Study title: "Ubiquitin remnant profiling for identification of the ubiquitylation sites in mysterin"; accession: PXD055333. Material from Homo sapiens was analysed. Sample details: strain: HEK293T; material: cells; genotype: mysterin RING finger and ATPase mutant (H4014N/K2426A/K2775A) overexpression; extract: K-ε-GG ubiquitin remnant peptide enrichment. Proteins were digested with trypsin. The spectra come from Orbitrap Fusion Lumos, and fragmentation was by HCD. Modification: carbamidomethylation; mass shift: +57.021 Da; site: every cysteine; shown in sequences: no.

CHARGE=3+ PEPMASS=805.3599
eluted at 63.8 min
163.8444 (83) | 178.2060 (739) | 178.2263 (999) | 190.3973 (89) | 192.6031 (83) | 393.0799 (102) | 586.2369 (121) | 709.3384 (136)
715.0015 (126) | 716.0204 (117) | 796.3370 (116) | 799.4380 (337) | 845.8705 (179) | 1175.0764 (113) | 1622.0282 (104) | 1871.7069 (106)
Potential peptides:
#1 (pyro)-QCPLK(gg)VSYGIGDEEHDQEGR [tentative]
Peak annotations: 586.2369 = y10++, 715.0015 = y18+++, 796.3370 = y14++, 845.8705 = y15++